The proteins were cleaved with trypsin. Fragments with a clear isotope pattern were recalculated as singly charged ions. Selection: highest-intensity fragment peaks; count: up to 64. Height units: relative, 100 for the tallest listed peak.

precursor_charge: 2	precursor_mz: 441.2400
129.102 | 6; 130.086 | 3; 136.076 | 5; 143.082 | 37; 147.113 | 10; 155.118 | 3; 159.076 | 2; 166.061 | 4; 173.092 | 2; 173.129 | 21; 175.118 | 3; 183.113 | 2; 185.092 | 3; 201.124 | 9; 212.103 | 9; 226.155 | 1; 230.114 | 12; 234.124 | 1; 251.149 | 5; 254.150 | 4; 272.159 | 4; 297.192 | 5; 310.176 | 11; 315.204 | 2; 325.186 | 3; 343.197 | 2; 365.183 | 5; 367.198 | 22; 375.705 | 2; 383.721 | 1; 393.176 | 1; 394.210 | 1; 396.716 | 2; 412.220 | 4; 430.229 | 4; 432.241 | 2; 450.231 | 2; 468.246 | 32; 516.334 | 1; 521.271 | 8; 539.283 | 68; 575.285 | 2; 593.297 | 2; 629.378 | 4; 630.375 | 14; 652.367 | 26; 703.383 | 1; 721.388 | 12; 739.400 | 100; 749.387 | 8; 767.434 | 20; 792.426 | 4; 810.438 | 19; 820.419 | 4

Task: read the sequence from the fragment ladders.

The neutral mass of the precursor (m/z 441.2400, 2+) is 880.465 Da.

y ions in order from the C-terminus, measured from water plus a proton (19.018):
y1 147.113: +128.095 = K
y2 310.176: +163.063 = Y
y3 367.198: +57.022 = G
y4 468.246: +101.048 = T
y5 539.283: +71.037 = A
y6 652.367: +113.084 = L/I
y7 739.400: +87.033 = S
y8 810.438: +71.038 = A
End of the y ladder to MH+: 71.03 = A

b ladder, read from the N-terminal end, beginning with a proton (1.007):
b2 143.082: +142.075 = perhaps A + A
b3 230.114: +87.032 = S
b4 343.197: +113.083 = L/I

The peptide assignment is AASLATGYK, for which the calculated mass is 880.465 Da. The steps do not tell L from I, so the letters chosen there are not shown by the ladders.

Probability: 0.99
Fragment annotation: 147.11 (y(1)); 310.18 (y(2)); 367.20 (y(3)); 468.25 (y(4)); 539.28 (y(5)); 652.37 (y(6)); 739.40 (y(7)); 810.44 (y(8)); 143.08 (b(2)); 230.11 (b(3)); 343.20 (b(4)); 129.10 (y(1)-H2O); 130.09 (y(1)-NH3); 450.23 (y(4)-H2O); 521.27 (y(5)-H2O); 721.39 (y(7)-H2O); 792.43 (y(8)-H2O); 396.72 (y(8)-H2O(2+)); 212.10 (b(3)-H2O); 325.19 (b(4)-H2O); 315.20 (a(4)); 159.08 (int(AS)); 173.09 (int(AT)); 173.13 (int(SL-CO)); 183.11 (int(SL-H2O)); 201.12 (int(SL)); 254.15 (int(ASL-H2O)); 272.16 (int(ASL)); 393.18 (int(ATGY)); 136.08 (imm Y)